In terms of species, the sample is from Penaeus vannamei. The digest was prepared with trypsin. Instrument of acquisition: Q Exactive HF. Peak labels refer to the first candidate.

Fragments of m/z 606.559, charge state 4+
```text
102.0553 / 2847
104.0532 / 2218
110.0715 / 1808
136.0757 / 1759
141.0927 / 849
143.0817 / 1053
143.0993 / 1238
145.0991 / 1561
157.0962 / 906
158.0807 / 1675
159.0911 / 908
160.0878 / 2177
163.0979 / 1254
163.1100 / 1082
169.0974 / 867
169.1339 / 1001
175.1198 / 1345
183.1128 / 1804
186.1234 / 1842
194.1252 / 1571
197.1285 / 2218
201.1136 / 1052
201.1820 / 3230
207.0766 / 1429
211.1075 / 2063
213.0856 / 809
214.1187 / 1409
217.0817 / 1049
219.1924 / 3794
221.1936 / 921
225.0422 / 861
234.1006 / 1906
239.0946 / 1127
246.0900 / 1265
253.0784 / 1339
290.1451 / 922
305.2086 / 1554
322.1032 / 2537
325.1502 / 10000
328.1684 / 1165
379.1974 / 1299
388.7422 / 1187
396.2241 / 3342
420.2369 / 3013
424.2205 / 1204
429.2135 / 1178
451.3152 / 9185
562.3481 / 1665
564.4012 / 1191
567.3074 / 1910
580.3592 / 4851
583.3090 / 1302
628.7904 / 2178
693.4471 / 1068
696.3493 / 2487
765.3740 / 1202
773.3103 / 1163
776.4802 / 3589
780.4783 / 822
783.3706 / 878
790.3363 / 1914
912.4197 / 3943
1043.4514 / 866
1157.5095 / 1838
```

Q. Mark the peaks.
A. y1 +K[+304.2054] (451.3152) | y2 +E (580.3592) | y3 +L (693.4471) | y4 +S (780.4783) | b1 +[+304.2054]-D (420.2369) | b2 +F (567.3074) | b3 +E (696.3493) | b4 +S (783.3706) | b5 +E (912.4197) | b6 +M (1043.4514) | b7 +N (1157.5095) | y2-H2O (562.3481) | b4-H2O (765.3740) | internal AAA (214.1187) | imm E (102.0553) | imm M (104.0532)

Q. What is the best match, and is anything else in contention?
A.
1) [+304.2054]-DFESEMNVAAASSSLEK[+304.2054], probability 0.99

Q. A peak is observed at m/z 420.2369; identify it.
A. The signal at m/z 420.2369 is annotated b1: the first residue (D), charge 1+.

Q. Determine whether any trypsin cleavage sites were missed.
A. Missed cleavages: none.

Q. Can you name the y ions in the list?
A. y1, y2, y3 and y4.